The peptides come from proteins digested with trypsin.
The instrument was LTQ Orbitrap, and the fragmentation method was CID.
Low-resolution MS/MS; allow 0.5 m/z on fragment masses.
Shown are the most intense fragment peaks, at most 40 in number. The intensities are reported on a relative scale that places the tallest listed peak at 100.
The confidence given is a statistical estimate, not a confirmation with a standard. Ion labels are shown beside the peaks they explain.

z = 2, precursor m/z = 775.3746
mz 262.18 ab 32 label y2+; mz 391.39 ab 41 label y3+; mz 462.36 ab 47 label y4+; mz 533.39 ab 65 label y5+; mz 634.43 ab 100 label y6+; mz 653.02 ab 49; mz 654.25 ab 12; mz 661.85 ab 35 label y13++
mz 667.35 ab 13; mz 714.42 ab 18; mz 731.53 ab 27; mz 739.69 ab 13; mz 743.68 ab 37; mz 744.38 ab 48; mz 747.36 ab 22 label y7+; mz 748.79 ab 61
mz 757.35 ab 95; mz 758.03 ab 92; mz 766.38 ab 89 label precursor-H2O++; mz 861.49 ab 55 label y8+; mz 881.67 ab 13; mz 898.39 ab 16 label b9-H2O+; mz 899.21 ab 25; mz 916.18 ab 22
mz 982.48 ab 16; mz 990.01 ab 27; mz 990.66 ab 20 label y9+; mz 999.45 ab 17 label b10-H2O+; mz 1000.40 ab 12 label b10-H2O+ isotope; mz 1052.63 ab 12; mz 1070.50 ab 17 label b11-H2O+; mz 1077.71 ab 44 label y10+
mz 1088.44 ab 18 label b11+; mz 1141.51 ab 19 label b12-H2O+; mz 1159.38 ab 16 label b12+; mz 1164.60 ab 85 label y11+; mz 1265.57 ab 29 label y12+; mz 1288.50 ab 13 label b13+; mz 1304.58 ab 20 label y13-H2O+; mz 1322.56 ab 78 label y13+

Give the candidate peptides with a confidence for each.
NLGTSSENLTAAESR
Conf.: very high, 99%

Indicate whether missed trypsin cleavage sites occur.
Count: 0.

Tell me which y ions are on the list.
y2, y3, y4, y5, y6, y7, y8, y9, y10, y11, y12 and y13.